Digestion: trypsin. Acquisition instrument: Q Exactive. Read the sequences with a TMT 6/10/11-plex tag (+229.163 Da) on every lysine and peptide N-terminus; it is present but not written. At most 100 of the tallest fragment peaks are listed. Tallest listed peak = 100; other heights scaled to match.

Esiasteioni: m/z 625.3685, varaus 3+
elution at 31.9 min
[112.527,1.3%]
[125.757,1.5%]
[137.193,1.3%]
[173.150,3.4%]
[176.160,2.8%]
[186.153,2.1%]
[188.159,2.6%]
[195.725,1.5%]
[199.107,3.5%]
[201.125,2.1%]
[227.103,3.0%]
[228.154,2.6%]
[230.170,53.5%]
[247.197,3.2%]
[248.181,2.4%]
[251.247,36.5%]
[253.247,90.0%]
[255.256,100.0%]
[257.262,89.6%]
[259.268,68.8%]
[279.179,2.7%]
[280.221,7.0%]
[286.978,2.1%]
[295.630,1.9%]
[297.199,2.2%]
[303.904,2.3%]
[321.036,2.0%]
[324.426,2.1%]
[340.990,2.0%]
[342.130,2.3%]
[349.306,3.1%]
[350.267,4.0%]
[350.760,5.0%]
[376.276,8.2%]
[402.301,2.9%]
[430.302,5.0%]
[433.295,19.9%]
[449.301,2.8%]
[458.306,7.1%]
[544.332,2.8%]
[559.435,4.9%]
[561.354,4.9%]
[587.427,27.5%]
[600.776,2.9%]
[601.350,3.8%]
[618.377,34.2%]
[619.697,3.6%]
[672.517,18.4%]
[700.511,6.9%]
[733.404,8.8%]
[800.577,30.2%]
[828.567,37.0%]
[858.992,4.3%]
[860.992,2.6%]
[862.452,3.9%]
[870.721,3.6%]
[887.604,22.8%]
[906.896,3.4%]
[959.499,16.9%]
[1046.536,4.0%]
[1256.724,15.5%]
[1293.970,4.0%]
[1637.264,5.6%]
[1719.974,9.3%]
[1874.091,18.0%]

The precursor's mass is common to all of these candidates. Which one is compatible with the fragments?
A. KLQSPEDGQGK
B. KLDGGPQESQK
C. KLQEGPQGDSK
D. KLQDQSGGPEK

The answer is KLQSPEDGQGK, option A. The matched b and y ions number 14 for A, 4 for B, 6 for C and 6 for D.

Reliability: 99%
Peak labels:
m/z 230.170: tag ion
m/z 828.567: b3
m/z 618.377: y4
m/z 800.577: a3
m/z 587.427: b1
m/z 433.295: y2
m/z 672.517: a2
m/z 1874.091: precursor
m/z 959.499: y7
m/z 1256.724: b7
m/z 733.404: y5
m/z 376.276: y1
m/z 458.306: b4(2+)
m/z 700.511: b2
m/z 350.760: b2(2+)
m/z 559.435: a1
m/z 561.354: y3
m/z 1046.536: y8
m/z 862.452: y6
m/z 601.350: y4-17
m/z 619.697: precursor-17(3+)
m/z 449.301: b4-18(2+)
m/z 544.332: y3-17
m/z 342.130: int PED